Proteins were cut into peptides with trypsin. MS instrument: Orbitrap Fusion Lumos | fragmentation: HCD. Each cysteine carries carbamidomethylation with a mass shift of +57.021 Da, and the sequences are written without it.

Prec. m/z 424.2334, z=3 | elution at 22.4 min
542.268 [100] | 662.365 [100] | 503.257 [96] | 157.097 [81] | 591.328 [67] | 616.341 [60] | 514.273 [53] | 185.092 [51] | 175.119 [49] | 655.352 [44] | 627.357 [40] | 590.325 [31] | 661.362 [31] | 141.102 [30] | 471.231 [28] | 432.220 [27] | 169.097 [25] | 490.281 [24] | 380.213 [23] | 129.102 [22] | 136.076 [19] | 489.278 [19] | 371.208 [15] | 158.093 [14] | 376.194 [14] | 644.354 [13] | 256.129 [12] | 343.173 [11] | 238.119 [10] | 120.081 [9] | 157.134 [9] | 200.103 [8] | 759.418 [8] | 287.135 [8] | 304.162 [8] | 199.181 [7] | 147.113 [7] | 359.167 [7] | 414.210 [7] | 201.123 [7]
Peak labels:
175.12: y1 +R
304.16: y2 +E
432.22: y3 +Q
503.26: y4 +A
616.34: y5 +I
343.17: b3 +RAD
414.21: b4 +A
471.23: b5 +G
542.27: b6 +A
655.35: b7 +I
158.09: y1-NH3
287.14: y2-NH3
514.27: a6
627.36: a7
200.10: internal AGA
Proposed peptides: {"RADAGAIIAQER": "99%"}
Modified residues: none
Chemical formula: C52H91N19O18
Matched intensity: 46%
Bonds covered: 9 of 11
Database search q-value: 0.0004
Precursor neutral mass: 1269.678 Da